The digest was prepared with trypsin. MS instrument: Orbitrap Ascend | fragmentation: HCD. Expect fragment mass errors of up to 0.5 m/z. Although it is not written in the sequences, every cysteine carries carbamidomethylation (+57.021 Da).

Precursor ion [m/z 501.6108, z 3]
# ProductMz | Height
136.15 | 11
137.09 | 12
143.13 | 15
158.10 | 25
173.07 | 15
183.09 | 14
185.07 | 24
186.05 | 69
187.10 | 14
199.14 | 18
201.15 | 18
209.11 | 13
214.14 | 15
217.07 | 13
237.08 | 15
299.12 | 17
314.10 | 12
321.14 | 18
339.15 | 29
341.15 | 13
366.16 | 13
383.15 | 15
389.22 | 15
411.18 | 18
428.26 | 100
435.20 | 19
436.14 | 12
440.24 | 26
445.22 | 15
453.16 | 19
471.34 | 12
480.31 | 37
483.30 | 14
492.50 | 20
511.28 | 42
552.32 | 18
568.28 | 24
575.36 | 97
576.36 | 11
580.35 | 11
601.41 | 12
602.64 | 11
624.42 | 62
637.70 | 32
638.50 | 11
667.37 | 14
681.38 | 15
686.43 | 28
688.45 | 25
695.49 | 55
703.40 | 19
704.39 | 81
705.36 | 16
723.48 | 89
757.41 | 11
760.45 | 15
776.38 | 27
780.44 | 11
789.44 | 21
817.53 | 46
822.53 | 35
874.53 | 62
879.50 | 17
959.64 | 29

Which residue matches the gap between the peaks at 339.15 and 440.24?
The gap comes to 101.09. The residue that fits is threonine (T), residue mass 101.05.

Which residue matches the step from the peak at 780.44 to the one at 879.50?
Here the gap is 99.06, a match for valine (V) with its residue mass of 99.07.

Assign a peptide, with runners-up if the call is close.
1. LDDTVHVVIATPGR[Label:13C(6)15N(4)] (almost certain, 99%)

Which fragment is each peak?
185.07 -> y1, 339.15 -> y3, 440.24 -> y4, 511.28 -> y5, 624.42 -> y6, 723.48 -> y7, 822.53 -> y8, 959.64 -> y9, 480.31 -> y9(2+), 580.35 -> y11(2+), 637.70 -> y12(2+), 695.49 -> y13(2+), 445.22 -> b4, 681.38 -> b6, 341.15 -> b6(2+), 780.44 -> b7, 879.50 -> b8, 201.15 -> a2